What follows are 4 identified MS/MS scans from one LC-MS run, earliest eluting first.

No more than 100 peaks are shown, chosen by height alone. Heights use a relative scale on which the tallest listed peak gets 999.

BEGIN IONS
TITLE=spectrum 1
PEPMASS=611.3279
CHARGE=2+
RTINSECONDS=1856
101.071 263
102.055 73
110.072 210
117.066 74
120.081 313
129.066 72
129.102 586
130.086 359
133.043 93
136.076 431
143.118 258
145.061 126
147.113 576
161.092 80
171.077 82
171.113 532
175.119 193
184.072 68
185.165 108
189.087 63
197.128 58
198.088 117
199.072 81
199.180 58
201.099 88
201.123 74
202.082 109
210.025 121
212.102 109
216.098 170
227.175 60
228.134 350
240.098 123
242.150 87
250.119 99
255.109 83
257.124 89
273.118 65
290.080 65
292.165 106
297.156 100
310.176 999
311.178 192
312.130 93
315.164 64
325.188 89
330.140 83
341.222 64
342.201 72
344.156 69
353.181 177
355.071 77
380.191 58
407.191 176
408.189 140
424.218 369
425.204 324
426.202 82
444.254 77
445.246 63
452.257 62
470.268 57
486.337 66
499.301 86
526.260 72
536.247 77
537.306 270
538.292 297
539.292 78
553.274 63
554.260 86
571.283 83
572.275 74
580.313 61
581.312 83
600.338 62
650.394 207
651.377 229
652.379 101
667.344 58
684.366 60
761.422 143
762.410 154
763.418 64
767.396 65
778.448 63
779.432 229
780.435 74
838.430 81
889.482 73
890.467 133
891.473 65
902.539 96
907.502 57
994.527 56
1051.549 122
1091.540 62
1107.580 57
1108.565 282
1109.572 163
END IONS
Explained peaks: 147.113 [y1 +K] | 310.176 [y2 +Y] | 425.204 [y3 +N(deam)] | 538.292 [y4 +L] | 651.377 [y5 +L] | 779.432 [y6 +Q] | 907.502 [y7 +Q] | 994.527 [y8 +S] | 1051.549 [y9 +G] | 1108.565 [y10 +G] | 171.113 [b2 +LG] | 228.134 [b3 +G] | 315.164 [b4 +S] | 571.283 [b6 +QQ] | 684.366 [b7 +L] | 129.102 [y1-H2O] | 130.086 [y1-NH3] | 292.165 [y2-H2O] | 407.191 [y3-H2O] | 762.410 [y6-NH3] | 890.467 [y7-NH3] | 1091.540 [y10-NH3] | 297.156 [b4-H2O] | 553.274 [b6-H2O] | 554.260 [b6-NH3] | 667.344 [b7-NH3] | 143.118 [a2] | 117.066 [internal-GS-CO] | 145.061 [internal-GS] | 184.072 [internal-GGS-H2O] | 198.088 [internal-SQ-H2O] | 199.180 [internal-LL-CO] | 202.082 [internal-GGS] | 216.098 [internal-SQ] | 227.175 [internal-LL] | 242.150 [internal-QL] | 255.109 [internal-GSQ-H2O] | 257.124 [internal-QQ] | 273.118 [internal-GSQ] | 330.140 [internal-GGSQ] | 342.201 [internal-LLN(deam)] | 344.156 [internal-SQQ] | 101.071 [imm. Q] | 136.076 [imm. Y] | 311.178 [y2 13C] | 539.292 [y4 13C] | 652.379 [y5 13C] | 763.418 [y6-NH3 13C] | 780.435 [y6 13C] | 891.473 [y7-NH3 13C] | 1109.572 [y10 13C]
Likeliest peptide: LGGSQQLLN(deam)YK
Match confidence: 99%
Other possibilities: none
Chemical formula: C54H88N14O18 | Monoisotopic mass: 1220.6401 Da | Mass error: +0.9 ppm

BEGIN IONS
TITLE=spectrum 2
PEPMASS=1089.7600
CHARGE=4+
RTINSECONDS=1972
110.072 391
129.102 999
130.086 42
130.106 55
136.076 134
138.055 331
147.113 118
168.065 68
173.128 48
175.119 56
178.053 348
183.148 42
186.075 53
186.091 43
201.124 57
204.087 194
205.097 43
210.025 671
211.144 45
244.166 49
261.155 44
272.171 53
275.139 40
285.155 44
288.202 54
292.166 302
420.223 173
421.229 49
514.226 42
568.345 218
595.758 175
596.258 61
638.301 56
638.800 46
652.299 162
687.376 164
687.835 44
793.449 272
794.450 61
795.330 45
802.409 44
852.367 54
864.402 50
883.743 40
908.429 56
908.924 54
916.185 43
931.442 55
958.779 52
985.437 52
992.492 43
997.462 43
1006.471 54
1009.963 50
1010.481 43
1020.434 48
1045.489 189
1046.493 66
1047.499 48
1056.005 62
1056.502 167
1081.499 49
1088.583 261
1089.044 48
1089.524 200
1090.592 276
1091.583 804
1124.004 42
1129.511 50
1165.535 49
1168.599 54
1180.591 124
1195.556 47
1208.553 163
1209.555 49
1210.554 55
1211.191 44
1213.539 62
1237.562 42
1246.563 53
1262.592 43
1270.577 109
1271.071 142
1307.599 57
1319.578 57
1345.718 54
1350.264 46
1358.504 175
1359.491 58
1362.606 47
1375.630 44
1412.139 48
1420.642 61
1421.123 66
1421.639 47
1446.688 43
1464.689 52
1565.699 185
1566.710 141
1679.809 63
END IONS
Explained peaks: 687.376 [y6] | 802.409 [y7 +D] | 931.442 [y8 +E] | 1045.489 [y9 +N] | 1208.553 [y10 +Y] | 1464.689 [y12 +QQ] | 1565.699 [y13 +T] | 908.429 [y15++ +HL] | 1420.642 [y24++] | 292.166 [b2 +YK] | 420.223 [b3 +Q] | 275.139 [b4++ +E] | 852.367 [b7 +SSE] | 595.758 [b10++ +SHN] | 652.299 [b11++ +I] | 1006.471 [b17++] | 1056.005 [b18++ +V] | 1270.577 [b22++] | 1319.578 [y11-NH3] | 1412.139 [y24-NH3++] | 864.402 [b15-H2O++] | 997.462 [b17-H2O++] | 110.072 [imm. H] | 136.076 [imm. Y] | 421.229 [b3 13C] | 596.258 [b10++ 13C] | 908.924 [y15++ 13C] | 1046.493 [y9 13C] | 1047.499 [y9 13C2] | 1056.502 [b18++ 13C] | 1209.555 [y10 13C] | 1210.554 [y10 13C2] | 1271.071 [b22++ 13C] | 1566.710 [y13 13C]
Likeliest peptide: YKQESSESHNIVITEHEVAQDDHLTQQYNEDRNPIST selected as M+1
Match confidence: 90%
Other possibilities: none
Chemical formula: C183H280N54O70 | Monoisotopic mass: 4354.0010 Da

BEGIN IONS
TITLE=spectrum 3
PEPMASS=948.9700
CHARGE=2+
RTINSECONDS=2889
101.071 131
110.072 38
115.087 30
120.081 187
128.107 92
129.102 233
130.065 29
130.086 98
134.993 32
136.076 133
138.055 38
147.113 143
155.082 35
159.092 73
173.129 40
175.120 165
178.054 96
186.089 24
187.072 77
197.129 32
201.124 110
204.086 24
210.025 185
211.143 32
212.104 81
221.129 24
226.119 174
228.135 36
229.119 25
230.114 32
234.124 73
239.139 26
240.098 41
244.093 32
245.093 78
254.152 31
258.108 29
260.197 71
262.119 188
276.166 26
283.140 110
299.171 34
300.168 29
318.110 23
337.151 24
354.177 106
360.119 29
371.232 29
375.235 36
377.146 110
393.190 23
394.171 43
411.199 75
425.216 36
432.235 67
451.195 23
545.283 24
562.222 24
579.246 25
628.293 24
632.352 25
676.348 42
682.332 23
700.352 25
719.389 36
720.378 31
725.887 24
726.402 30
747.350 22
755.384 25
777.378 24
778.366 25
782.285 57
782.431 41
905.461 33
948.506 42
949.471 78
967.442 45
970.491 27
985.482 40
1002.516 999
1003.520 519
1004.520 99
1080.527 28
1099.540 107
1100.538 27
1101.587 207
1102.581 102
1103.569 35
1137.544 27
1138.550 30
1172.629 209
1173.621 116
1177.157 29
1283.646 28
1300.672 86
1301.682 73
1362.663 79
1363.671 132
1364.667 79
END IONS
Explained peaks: 175.120 [y1 +R] | 276.166 [y2 +T] | 375.235 [y3 +V] | 632.352 [y5 +AW] | 719.389 [y6 +S] | 905.461 [y7 +W] | 1002.516 [y8 +P] | 1101.587 [y9 +V] | 1172.629 [y10 +A] | 1300.672 [y11 +Q] | 186.089 [b3 +GAG] | 985.482 [y8-NH3] | 1283.646 [y11-NH3] | 451.195 [b6-H2O] | 579.246 [b7-H2O] | 101.071 [a2] | 240.098 [internal-AGE-H2O] | 244.093 [internal-GEG] | 258.108 [internal-AGE] | 283.140 [internal-GPQ] | 299.171 [internal-QAV] | 354.177 [internal-PQQ] | 411.199 [internal-GPQQ] | 425.216 [internal-PQQA] | 628.293 [internal-PWSAW] | 159.092 [imm. W] | 1003.520 [y8 13C] | 1004.520 [y8 13C2] | 1102.581 [y9 13C] | 1301.682 [y11 13C]
Likeliest peptide: GAGEGPQQAVPWSAWVTR
Match confidence: 99%
Other possibilities: none
Chemical formula: C85H125N25O25 | Monoisotopic mass: 1895.9278 Da | Mass error: -1.3 ppm

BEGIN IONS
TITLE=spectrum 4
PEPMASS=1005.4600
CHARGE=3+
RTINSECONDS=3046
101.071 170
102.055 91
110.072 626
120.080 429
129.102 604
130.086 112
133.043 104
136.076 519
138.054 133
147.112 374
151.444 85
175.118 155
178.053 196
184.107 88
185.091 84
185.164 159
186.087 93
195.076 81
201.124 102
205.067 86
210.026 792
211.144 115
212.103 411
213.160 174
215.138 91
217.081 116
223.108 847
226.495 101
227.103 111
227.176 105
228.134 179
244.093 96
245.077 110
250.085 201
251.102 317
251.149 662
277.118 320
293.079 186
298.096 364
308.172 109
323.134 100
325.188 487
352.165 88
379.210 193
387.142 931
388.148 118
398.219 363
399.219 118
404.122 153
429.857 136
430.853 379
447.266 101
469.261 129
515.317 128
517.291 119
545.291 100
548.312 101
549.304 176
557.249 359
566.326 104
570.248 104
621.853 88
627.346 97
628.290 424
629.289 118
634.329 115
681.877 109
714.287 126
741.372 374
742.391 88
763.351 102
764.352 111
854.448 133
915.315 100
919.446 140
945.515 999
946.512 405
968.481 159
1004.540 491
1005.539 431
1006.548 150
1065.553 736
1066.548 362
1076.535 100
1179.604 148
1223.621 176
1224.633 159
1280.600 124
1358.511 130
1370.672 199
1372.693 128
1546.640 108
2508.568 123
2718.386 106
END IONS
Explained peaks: 250.085 [y2 +C(cam)A] | 387.142 [y3 +H] | 557.249 [y5 +GI] | 628.290 [y6 +A] | 741.372 [y7 +L] | 854.448 [y8 +L] | 968.481 [y9 +N] | 1065.553 [y10 +P] | 1179.604 [y11 +N] | 251.102 [b2 +SY] | 223.108 [a2] | 308.172 [internal-GIH] | 325.188 [internal-LNP] | 379.210 [internal-AGIH] | 404.122 [internal-DC(cam)Q] | 566.326 [internal-PNLLAG] | 101.071 [imm. Q] | 102.055 [imm. E] | 110.072 [imm. H] | 133.043 [imm. C(cam)] | 136.076 [imm. Y] | 388.148 [y3 13C] | 629.289 [y6 13C] | 1066.548 [y10 13C]
Likeliest peptide: SYSENLC(cam)HVDC(cam)QDLLNPNLLAGIHC(cam)A selected as M+1
Match confidence: 90%
Other possibilities: none
Chemical formula: C126H197N37O43S3 | Monoisotopic mass: 3012.3528 Da

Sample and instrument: In terms of species, the sample is from Homo sapiens. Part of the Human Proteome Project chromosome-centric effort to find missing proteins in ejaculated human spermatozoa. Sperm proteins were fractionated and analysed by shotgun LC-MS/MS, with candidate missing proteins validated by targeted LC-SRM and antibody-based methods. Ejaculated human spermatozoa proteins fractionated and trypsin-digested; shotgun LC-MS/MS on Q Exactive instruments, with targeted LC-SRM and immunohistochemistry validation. Experimental condition: material: ejaculated spermatozoa. MS/MS fragmentation: HCD.